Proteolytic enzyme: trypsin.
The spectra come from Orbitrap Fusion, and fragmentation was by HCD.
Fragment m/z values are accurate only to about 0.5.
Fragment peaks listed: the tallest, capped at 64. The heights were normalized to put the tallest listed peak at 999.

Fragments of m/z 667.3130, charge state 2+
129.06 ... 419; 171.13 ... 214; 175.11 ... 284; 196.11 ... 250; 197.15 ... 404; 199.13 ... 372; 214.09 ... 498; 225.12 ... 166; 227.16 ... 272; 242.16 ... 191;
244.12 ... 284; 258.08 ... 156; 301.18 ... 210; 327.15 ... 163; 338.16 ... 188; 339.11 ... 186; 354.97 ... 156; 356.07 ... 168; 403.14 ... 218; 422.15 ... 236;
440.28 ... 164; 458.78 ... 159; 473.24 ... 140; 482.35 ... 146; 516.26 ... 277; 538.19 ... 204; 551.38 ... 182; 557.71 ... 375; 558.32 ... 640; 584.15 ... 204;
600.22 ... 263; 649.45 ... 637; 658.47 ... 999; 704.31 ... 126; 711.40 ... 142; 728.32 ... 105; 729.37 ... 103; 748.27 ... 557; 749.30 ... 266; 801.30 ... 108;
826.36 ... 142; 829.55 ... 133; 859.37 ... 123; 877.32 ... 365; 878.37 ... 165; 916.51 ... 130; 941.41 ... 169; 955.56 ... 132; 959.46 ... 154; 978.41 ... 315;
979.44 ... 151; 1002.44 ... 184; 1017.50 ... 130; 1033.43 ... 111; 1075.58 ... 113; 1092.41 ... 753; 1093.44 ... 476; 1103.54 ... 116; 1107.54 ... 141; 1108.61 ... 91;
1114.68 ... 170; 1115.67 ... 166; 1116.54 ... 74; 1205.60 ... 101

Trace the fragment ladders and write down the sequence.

With a charge of 2+, the precursor at m/z 667.3130 amounts to 1332.611 Da as a neutral molecule.

y series (read from the C-terminus; start 19.018, water plus a proton):
y1 175.11: +156.09 = R
y3 403.14: +228.03 = a gap, perhaps D + L/I, or E + V, or M + P, or N + N
y4 516.26: +113.12 = L/I
y6 748.27: +232.01 = a gap, perhaps C + E, or M + T
y7 877.32: +129.05 = E
y8 978.41: +101.09 = T
y9 1092.41: +114.00 = N
y10 1205.60: +113.19 = L/I
Whole peptide (MH+) minus the last y ion: 128.02 = K/Q

b ladder (N-terminus first), start = proton (1.007):
b2 242.16: +241.15 = a gap, perhaps K/Q + L/I
b3 356.07: +113.91 = N

So far the sequence reads (K/Q)LNTE[232.01 Da]L[228.03 Da]R, with masses in place of the unread parts. Read L as L or I.

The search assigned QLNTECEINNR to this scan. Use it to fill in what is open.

Gap 232.01 -> CE (232.052)
Gap 228.03 -> NN (228.086)
Peptide mass: 1332.609 Da (calculated).

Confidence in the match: very strong, 99%
Matched peaks: 175.11 y1 | 214.09 a2 | 225.12 b2-NH3 | 242.16 b2 | 338.16 b3-H2O | 356.07 b3 | 403.14 y3 | 516.26 y4 | 658.47 p-H2O++ | 748.27 y6 | 749.30 y6 13C | 801.30 b7-NH3 | 877.32 y7 | 878.37 y7 13C | 978.41 y8 | 979.44 y8 13C | 1092.41 y9 | 1093.44 y9 13C | 1205.60 y10